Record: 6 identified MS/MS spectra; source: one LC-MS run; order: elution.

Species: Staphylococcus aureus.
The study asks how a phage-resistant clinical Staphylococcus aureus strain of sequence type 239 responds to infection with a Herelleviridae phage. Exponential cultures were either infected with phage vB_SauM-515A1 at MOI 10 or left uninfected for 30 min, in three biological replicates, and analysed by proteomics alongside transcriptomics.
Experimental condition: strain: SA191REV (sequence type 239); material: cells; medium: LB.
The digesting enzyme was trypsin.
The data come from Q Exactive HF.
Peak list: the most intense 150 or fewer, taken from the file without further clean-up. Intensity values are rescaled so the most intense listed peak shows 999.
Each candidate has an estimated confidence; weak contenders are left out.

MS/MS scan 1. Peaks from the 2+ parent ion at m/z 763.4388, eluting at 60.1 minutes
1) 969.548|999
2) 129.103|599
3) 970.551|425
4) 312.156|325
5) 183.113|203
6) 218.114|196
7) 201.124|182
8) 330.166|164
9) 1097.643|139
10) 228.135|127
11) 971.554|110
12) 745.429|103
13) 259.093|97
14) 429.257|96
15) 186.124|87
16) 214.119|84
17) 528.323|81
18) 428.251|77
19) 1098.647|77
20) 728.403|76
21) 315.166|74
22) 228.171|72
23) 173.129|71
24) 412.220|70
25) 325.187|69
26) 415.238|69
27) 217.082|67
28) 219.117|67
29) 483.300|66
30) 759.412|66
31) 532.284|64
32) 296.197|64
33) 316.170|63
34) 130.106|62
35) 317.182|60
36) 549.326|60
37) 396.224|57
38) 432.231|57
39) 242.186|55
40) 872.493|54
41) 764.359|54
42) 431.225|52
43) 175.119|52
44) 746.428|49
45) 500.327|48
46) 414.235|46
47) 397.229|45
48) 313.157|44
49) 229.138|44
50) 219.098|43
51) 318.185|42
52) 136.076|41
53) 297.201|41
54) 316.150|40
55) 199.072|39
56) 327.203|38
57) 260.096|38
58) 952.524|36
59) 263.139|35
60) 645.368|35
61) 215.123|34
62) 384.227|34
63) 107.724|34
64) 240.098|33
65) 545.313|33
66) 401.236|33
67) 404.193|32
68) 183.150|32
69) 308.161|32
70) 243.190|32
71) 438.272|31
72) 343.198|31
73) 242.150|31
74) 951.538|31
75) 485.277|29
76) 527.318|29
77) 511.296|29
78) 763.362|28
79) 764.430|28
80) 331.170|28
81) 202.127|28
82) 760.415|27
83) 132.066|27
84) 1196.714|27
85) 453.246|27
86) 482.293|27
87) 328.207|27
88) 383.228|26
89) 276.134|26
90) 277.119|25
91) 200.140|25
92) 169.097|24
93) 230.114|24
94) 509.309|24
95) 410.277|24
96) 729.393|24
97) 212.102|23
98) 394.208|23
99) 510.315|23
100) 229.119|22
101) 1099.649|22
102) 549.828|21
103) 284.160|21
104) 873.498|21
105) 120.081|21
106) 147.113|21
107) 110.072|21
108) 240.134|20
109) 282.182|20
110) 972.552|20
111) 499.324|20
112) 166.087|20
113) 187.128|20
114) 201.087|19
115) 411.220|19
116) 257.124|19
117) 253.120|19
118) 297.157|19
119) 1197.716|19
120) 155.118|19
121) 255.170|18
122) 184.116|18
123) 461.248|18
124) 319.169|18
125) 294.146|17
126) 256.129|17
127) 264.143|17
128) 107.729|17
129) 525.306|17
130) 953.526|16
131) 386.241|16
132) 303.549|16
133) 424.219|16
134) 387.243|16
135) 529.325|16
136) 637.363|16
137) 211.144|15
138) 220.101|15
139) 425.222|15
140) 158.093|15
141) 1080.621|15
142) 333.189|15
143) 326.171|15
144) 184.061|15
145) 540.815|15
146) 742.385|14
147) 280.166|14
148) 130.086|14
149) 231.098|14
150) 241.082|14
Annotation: 175.119 y(1)+, 333.189 y(3)+, 461.248 y(4)+, 532.284 y(5)+, 645.368 y(6)+, 759.412 y(7)+, 872.493 y(8)+, 969.548 y(9)+, 485.277 y(9)++, 1097.643 y(10)+, 549.326 y(10)++, 1196.714 y(11)+, 201.124 b(2)+, 330.166 b(3)+, 158.093 y(1)-NH3+, 742.385 y(7)-NH3+, 951.538 y(9)-H2O+, 952.524 y(9)-NH3+, 1080.621 y(10)-NH3+, 540.815 y(10)-NH3++, 183.113 b(2)-H2O+, 312.156 b(3)-H2O+, 411.220 b(4)-H2O+, 173.129 a(2)+, 316.150 int. SEV, 325.187 int. PLN, 384.227 int. IAQA, 438.272 int. PLNI, 509.309 int. PLNIA, 637.363 int. PLNIAQ, 184.116 b(2)-H2O+ M+1, 202.127 b(2)+ M+1, 313.157 b(3)-H2O+ M+1, 331.170 b(3)+ M+1, 549.828 y(10)++ M+1, 760.415 y(7)+ M+1, 873.498 y(8)+ M+1, 953.526 y(9)-NH3+ M+1, 970.551 y(9)+ M+1, 971.554 y(9)+ M+2, 972.552 y(9)+ M+3, 1098.647 y(10)+ M+1, 1099.649 y(10)+ M+2, 1197.716 y(11)+ M+1
Likeliest peptide: LSEVKPLNIAQASR
Probability: 0.99
Other candidates: n/a
Error: +0.4 ppm
Matched intensity: 45%
Protein match: tRNA uridine 5-carboxymethylaminomethyl modification enzyme MnmG (mnmG, P64229)
Position in protein: 586-599
Species: Staphylococcus aureus

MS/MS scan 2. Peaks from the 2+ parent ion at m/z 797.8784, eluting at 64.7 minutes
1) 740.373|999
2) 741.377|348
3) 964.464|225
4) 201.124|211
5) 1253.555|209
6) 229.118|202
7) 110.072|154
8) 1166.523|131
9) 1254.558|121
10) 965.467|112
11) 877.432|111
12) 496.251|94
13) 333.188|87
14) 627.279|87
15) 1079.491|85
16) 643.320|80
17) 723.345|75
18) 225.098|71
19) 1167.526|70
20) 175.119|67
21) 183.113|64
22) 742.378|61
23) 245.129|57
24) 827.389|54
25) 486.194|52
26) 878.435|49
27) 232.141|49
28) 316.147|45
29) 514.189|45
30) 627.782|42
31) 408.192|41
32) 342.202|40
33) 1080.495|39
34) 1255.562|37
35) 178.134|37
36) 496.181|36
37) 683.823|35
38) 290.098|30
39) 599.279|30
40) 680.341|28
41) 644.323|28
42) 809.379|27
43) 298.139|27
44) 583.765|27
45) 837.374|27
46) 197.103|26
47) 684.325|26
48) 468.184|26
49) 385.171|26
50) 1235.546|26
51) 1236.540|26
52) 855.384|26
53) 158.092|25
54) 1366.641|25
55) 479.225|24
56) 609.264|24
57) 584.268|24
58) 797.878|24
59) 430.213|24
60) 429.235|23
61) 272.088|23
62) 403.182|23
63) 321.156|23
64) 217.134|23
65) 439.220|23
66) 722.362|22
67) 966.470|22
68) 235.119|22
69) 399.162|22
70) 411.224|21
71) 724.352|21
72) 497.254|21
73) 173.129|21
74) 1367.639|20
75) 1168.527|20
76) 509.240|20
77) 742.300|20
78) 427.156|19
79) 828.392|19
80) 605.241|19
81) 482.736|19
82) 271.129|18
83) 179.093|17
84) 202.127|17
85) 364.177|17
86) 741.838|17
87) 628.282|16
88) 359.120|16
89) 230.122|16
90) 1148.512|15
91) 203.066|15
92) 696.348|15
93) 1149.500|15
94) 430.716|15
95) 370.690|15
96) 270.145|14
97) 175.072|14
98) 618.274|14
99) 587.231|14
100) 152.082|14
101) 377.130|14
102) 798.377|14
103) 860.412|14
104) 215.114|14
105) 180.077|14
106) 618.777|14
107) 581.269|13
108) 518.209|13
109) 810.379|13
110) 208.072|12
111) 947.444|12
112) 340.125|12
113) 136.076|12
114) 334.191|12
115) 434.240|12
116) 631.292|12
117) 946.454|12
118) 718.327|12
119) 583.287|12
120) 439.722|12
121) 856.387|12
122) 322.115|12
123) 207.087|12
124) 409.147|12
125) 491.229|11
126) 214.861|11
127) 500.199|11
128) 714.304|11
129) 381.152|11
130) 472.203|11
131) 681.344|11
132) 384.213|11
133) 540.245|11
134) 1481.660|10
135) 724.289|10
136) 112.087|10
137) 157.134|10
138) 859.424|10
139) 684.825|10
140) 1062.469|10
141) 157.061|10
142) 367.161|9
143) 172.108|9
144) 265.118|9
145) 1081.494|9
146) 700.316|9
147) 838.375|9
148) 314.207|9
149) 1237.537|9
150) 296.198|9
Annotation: 175.119 y(1)+, 232.141 y(2)+, 333.188 y(3)+, 496.251 y(4)+, 643.320 y(5)+, 740.373 y(6)+, 877.432 y(7)+, 439.220 y(7)++, 964.464 y(8)+, 482.736 y(8)++, 1079.491 y(9)+, 540.245 y(9)++, 1166.523 y(10)+, 583.765 y(10)++, 1253.555 y(11)+, 627.279 y(11)++, 1366.641 y(12)+, 683.823 y(12)++, 1481.660 y(13)+, 229.118 b(2)+, 342.202 b(3)+, 429.235 b(4)+, 631.292 b(6)+, 718.327 b(7)+, 855.384 b(8)+, 158.092 y(1)-NH3+, 215.114 y(2)-NH3+, 479.225 y(4)-NH3+, 722.362 y(6)-H2O+, 723.345 y(6)-NH3+, 859.424 y(7)-H2O+, 860.412 y(7)-NH3+, 430.213 y(7)-H2O++, 946.454 y(8)-H2O+, 947.444 y(8)-NH3+, 1062.469 y(9)-NH3+, 1148.512 y(10)-H2O+, 1149.500 y(10)-NH3+, 1235.546 y(11)-H2O+, 618.274 y(11)-H2O++, 411.224 b(4)-H2O+, 700.316 b(7)-H2O+, 837.374 b(8)-H2O+, 201.124 a(2)+, 314.207 a(3)+, 827.389 a(8)+, 797.878 prec++, 157.061 int. SS-H2O, 175.072 int. SS, 197.103 int. SH-CO, 203.066 int. SD, 207.087 int. SH-H2O, 217.134 int. PF-CO, 225.098 int. SH, 235.119 int. HP, 245.129 int. PF, 265.118 int. YT, 272.088 int. SSD-H2O, 290.098 int. SSD, 322.115 int. DSH-H2O, 340.125 int. DSH, 377.130 int. SSDS, 403.182 int. DISS, 408.192 int. PFY, 427.156 int. SDSH, 509.240 int. PFYT, 110.072 immonium H, 112.087 immonium R-NH3, 136.076 immonium Y, 202.127 a(2)+ M+1, 230.122 b(2)+ M+1, 334.191 y(3)+ M+1, 430.716 y(7)-H2O++ M+1, 439.722 y(7)++ M+1, 497.254 y(4)+ M+1, 584.268 y(10)++ M+1, 618.777 y(11)-H2O++ M+1, 627.782 y(11)++ M+1, 628.282 y(11)++ M+2, 644.323 y(5)+ M+1, 684.325 y(12)++ M+1, 684.825 y(12)++ M+2, 724.352 y(6)-NH3+ M+1, 741.377 y(6)+ M+1, 742.378 y(6)+ M+2, 798.377 prec++ M+1, 828.392 a(8)+ M+1, 838.375 b(8)-H2O+ M+1, 856.387 b(8)+ M+1, 878.435 y(7)+ M+1, 965.467 y(8)+ M+1, 966.470 y(8)+ M+2, 1080.495 y(9)+ M+1, 1081.494 y(9)+ M+2, 1167.526 y(10)+ M+1, 1168.527 y(10)+ M+2, 1236.540 y(11)-H2O+ M+1, 1237.537 y(11)-H2O+ M+2, 1254.558 y(11)+ M+1, 1255.562 y(11)+ M+2, 1367.639 y(12)+ M+1
Likeliest peptide: LDISSDSHPFYTGR
Probability: 0.99
Other candidates: n/a
Error: -0.1 ppm
Matched intensity: 84%
Protein match: Large ribosomal subunit protein bL31B (rpmE2, P66195)
Position in protein: 48-61
Species: Staphylococcus aureus

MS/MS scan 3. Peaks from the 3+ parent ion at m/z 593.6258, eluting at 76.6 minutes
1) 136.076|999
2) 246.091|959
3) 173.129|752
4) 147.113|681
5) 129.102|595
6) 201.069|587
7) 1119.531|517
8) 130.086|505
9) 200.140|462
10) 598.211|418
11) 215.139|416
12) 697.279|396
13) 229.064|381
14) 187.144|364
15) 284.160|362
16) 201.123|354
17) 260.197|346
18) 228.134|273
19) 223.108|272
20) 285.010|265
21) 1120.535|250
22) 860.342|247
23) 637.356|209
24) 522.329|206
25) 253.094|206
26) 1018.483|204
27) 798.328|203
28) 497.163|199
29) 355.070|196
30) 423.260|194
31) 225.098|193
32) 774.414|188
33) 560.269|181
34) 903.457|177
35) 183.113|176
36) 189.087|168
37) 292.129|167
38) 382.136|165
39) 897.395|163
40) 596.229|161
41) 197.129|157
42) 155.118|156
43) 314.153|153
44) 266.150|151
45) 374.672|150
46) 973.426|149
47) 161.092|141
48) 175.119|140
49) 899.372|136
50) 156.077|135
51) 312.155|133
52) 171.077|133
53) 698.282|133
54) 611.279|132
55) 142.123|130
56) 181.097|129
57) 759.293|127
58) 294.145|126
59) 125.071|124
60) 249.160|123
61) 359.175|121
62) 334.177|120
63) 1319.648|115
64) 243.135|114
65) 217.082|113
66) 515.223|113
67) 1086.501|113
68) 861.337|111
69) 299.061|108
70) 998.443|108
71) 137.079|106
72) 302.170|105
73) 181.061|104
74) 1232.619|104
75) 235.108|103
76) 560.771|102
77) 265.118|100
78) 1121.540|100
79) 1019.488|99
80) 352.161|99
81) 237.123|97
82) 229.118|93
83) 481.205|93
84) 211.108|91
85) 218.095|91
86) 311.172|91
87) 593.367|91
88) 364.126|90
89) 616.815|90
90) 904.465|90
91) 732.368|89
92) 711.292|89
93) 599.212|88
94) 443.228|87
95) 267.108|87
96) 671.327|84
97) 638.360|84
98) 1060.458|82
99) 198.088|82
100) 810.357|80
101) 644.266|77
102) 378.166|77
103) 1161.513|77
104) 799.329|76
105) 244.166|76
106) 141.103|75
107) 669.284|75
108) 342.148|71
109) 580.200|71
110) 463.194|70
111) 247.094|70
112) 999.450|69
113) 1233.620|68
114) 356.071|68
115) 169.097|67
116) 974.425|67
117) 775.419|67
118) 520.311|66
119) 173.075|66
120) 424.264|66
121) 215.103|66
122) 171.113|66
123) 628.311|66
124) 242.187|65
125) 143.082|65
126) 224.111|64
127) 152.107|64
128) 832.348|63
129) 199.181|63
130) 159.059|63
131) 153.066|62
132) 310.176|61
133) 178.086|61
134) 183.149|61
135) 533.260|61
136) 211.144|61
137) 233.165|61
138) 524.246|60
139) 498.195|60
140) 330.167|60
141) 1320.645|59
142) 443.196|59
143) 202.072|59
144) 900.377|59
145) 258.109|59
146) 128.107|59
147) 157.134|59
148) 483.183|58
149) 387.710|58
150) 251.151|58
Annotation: 147.113 y(1)+, 260.197 y(2)+, 423.260 y(3)+, 522.329 y(4)+, 637.356 y(5)+, 774.414 y(6)+, 387.710 y(6)++, 903.457 y(7)+, 1018.483 y(8)+, 1119.531 y(9)+, 560.269 y(9)++, 1232.619 y(10)+, 616.815 y(10)++, 1319.648 y(11)+, 246.091 b(2)+, 359.175 b(3)+, 129.102 y(1)-H2O+, 130.086 y(1)-NH3+, 242.187 y(2)-H2O+, 310.176 y(5)-H2O++, 443.228 y(7)-H2O++, 229.064 b(2)-NH3+, 342.148 b(3)-NH3+, 443.196 b(4)-NH3+, 218.095 a(2)+, 284.160 int. LTS-H2O, 302.170 int. LTS, 312.155 int. ITD-H2O, 330.167 int. ITD, 352.161 int. HDV, 364.126 int. DEH-H2O, 378.166 int. DVY, 382.136 int. DEH, 481.205 int. EHDV, 483.183 int. TDEH, 497.163 int. DEHD, 515.223 int. HDVY, 136.076 immonium Y, 137.079 immonium Y M+1, 247.094 b(2)+ M+1, 424.264 y(3)+ M+1, 560.771 y(9)++ M+1, 638.360 y(5)+ M+1, 775.419 y(6)+ M+1, 904.465 y(7)+ M+1, 1019.488 y(8)+ M+1, 1120.535 y(9)+ M+1, 1121.540 y(9)+ M+2, 1233.620 y(10)+ M+1, 1320.645 y(11)+ M+1
Likeliest peptide: MNLTSITDEHDVYLK
Probability: 0.99
Other candidates: n/a
Error: -0.0 ppm
Matched intensity: 42%
Protein match: Ribosomal RNA small subunit methyltransferase G (rsmG, P64239)
Position in protein: 39-53
Species: Staphylococcus aureus

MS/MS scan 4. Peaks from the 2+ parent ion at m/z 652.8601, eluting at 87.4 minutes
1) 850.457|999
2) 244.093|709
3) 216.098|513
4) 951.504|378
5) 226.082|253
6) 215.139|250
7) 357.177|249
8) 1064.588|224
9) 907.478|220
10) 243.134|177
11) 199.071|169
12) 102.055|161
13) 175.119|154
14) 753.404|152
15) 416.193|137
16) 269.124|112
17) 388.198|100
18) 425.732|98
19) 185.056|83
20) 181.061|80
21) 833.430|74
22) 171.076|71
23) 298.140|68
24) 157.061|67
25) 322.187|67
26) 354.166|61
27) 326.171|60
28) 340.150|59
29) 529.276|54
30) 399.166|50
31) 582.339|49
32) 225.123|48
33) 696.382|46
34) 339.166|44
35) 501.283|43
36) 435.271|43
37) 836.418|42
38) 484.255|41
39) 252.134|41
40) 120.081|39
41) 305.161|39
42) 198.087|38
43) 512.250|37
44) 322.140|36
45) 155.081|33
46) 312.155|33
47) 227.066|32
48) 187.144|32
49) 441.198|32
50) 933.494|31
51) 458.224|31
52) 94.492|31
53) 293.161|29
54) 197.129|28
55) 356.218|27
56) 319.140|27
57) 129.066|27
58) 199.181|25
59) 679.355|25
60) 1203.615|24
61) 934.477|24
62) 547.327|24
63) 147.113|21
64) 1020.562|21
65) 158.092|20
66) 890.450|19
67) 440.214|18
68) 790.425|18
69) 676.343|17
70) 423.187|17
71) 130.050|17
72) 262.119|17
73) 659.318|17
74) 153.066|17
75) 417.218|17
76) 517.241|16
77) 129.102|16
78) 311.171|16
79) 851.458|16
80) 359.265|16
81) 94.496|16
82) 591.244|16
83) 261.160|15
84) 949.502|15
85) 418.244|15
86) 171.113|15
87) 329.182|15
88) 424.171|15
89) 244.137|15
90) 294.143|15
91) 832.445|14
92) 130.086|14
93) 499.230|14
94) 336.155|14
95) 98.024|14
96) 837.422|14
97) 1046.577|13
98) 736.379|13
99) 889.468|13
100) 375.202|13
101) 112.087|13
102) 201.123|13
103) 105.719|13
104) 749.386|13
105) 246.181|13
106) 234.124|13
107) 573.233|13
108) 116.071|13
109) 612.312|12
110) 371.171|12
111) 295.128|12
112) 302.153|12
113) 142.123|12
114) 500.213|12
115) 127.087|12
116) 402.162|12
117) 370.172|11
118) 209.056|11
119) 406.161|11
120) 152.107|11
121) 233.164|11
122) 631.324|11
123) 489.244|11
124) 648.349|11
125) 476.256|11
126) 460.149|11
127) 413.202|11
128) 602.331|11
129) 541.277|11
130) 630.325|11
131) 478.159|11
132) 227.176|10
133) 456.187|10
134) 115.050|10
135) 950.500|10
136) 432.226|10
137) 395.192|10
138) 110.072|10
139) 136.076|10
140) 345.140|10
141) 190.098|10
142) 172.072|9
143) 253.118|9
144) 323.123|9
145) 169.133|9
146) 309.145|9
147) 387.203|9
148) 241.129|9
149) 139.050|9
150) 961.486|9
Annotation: 147.113 y(1)+, 246.181 y(2)+, 359.265 y(3)+, 547.327 y(5)+, 749.386 y(7)+, 836.418 y(8)+, 949.502 y(9)+, 243.134 b(2)+, 356.218 b(3)+, 129.102 y(1)-H2O+, 130.086 y(1)-NH3+, 225.123 b(2)-H2O+, 215.139 a(2)+, 102.055 immonium E, 244.137 b(2)+ M+1, 837.422 y(8)+ M+1, 950.500 y(9)+ M+1
Likeliest peptide: LELLSSDGMLVK
Probability: 0.90
Other candidates: n/a
Error: -0.1 ppm
Matched intensity: 11%

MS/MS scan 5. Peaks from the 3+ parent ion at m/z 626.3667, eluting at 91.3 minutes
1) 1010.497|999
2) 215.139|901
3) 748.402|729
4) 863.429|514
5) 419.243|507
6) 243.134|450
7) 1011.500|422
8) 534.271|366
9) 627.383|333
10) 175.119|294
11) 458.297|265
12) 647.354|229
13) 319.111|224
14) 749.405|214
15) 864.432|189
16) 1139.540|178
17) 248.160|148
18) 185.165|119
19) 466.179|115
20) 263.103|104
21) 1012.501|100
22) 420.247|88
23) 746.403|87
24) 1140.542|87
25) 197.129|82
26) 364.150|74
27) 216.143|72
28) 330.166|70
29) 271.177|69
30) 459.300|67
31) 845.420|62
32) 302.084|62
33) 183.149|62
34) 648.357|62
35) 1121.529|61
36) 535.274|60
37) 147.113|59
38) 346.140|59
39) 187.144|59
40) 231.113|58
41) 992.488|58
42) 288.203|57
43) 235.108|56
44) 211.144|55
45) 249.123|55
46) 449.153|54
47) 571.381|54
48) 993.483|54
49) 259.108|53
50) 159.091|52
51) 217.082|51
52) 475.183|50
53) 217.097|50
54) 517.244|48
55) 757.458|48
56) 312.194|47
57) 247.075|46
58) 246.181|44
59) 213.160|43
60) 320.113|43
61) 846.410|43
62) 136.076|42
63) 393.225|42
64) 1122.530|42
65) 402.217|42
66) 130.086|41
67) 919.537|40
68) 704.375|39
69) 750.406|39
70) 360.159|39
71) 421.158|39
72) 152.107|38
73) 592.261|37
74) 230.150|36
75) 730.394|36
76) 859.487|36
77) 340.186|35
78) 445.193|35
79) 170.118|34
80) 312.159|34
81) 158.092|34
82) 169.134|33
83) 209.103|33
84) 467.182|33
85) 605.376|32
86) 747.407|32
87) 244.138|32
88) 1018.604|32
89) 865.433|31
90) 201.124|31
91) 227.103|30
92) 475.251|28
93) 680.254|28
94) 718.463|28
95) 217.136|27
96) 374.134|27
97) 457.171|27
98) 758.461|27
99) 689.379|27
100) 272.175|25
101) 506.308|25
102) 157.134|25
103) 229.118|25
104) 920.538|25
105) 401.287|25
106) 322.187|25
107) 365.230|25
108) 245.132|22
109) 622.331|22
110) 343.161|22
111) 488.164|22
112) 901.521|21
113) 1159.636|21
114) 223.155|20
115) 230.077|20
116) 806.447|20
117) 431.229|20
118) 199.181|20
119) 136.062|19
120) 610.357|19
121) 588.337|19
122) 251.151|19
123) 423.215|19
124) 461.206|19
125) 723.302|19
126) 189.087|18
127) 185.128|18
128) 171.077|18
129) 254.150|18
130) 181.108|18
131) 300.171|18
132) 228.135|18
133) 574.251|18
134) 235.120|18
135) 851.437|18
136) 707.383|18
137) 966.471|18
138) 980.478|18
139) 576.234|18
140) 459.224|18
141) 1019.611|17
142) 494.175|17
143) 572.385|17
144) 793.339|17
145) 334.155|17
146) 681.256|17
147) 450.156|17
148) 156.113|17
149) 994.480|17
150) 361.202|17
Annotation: 147.113 y(1)+, 246.181 y(2)+, 181.108 y(3)++, 475.251 y(4)+, 588.337 y(5)+, 689.379 y(6)+, 746.403 y(7)+, 859.487 y(8)+, 1159.636 y(11)+, 213.160 b(2)+, 605.376 b(6)+, 718.463 b(7)+, 919.537 b(9)+, 1018.604 b(10)+, 130.086 y(1)-NH3+, 901.521 b(9)-H2O+, 185.165 a(2)+, 747.407 y(7)+ M+1, 920.538 b(9)+ M+1, 1019.611 b(10)+ M+1
Likeliest peptide: IVAIAHISNVLGTINDVK
Probability: 0.90
Other candidates: n/a
Error: +0.0 ppm
Matched intensity: 6%
Protein match: Probable cysteine desulfurase (csd, P63518)
Position in protein: 170-187
Species: Staphylococcus aureus

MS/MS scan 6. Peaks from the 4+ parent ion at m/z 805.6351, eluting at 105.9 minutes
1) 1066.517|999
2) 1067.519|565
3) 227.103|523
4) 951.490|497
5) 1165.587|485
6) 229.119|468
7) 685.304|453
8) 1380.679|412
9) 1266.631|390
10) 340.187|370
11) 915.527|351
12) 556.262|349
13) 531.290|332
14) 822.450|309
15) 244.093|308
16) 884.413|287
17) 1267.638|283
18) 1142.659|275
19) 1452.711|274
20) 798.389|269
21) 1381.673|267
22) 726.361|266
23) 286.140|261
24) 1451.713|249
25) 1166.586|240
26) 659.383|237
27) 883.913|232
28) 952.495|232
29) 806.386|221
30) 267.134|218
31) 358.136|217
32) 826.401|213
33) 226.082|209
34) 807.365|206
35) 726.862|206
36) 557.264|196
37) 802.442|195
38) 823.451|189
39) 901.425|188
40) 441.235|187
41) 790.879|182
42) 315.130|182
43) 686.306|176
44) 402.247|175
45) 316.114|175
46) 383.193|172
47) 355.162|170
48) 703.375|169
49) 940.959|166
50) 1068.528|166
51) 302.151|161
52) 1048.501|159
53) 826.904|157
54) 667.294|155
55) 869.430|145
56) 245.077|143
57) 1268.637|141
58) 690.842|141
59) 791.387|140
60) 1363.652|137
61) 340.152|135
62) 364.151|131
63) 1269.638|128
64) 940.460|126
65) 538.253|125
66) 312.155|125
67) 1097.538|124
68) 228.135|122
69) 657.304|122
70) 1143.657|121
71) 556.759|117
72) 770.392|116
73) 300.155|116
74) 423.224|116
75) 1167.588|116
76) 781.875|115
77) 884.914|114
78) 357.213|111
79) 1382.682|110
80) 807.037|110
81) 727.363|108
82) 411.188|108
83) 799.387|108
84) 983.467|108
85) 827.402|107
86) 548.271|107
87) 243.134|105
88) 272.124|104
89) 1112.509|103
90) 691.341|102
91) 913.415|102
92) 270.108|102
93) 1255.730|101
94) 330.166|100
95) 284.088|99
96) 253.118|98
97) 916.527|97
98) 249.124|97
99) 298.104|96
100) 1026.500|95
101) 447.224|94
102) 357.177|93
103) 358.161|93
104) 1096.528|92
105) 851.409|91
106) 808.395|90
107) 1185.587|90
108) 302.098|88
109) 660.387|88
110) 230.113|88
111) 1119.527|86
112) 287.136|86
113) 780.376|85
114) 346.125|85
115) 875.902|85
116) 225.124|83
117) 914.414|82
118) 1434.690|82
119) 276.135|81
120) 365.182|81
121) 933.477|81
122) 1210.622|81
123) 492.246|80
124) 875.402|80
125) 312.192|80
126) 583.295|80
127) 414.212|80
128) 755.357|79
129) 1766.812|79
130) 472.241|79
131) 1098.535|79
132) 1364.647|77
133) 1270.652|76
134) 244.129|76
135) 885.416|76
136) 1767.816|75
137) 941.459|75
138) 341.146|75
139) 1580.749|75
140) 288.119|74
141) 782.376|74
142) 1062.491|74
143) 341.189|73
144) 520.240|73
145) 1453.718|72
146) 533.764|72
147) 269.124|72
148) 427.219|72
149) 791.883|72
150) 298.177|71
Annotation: 402.247 y(3)+, 531.290 y(4)+, 659.383 y(5)+, 822.450 y(6)+, 951.490 y(7)+, 1066.517 y(8)+, 533.764 y(8)++, 1165.587 y(9)+, 583.295 y(9)++, 1266.631 y(10)+, 1380.679 y(11)+, 690.842 y(11)++, 1451.713 y(12)+, 726.361 y(12)++, 1580.749 y(13)+, 790.879 y(13)++, 826.401 y(14)++, 1766.812 y(15)+, 883.913 y(15)++, 940.460 y(16)++, 229.119 b(2)+, 913.415 b(8)+, 1026.500 b(9)+, 1097.538 b(10)+, 933.477 y(7)-H2O+, 1048.501 y(8)-H2O+, 1363.652 y(11)-NH3+, 1434.690 y(12)-NH3+, 781.875 y(13)-H2O++, 875.402 y(15)-NH3++, 298.177 a(3)+, 885.416 a(8)+, 269.124 int. ANT-H2O, 272.124 int. AEA, 287.136 int. ANT, 298.104 int. DAE-H2O, 300.155 int. LDA, 312.155 int. LTD-H2O, 315.130 int. ANE, 316.114 int. DAE, 330.166 int. LTD, 340.152 int. DEI-H2O, 340.187 int. PEL, 346.125 int. TDE, 357.177 int. NEL, 358.161 int. DEI, 441.235 int. PELT, 556.262 int. PELTD, 685.304 int. PELTDE, 341.189 int. PEL M+1, 557.264 int. PELTD M+1, 660.387 y(5)+ M+1, 686.306 int. PELTDE M+1, 691.341 y(11)++ M+1, 726.862 y(12)++ M+1, 727.363 y(12)++ M+2, 782.376 y(13)-H2O++ M+1, 791.387 y(13)++ M+1, 791.883 y(13)++ M+2, 823.451 y(6)+ M+1, 826.904 y(14)++ M+1, 827.402 y(14)++ M+2, 875.902 y(15)-NH3++ M+1, 884.413 y(15)++ M+1, 884.914 y(15)++ M+2, 914.414 b(8)+ M+1, 940.959 y(16)++ M+1, 941.459 y(16)++ M+2, 952.495 y(7)+ M+1, 1067.519 y(8)+ M+1, 1068.528 y(8)+ M+2, 1098.535 b(10)+ M+1, 1166.586 y(9)+ M+1, 1167.588 y(9)+ M+2, 1267.638 y(10)+ M+1, 1268.637 y(10)+ M+2, 1269.638 y(10)+ M+3, 1364.647 y(11)-NH3+ M+1, 1381.673 y(11)+ M+1, 1382.682 y(11)+ M+2, 1452.711 y(12)+ M+1, 1453.718 y(12)+ M+2, 1767.816 y(15)+ M+1
Likeliest peptide: EVPELTDEIANELDAEANTVDEYKENLR
Probability: 0.90
Other candidates: n/a
Error: +0.3 ppm
Matched intensity: 63%
Protein match: Trigger factor (tig, P66934)
Position in protein: 246-273
Species: Staphylococcus aureus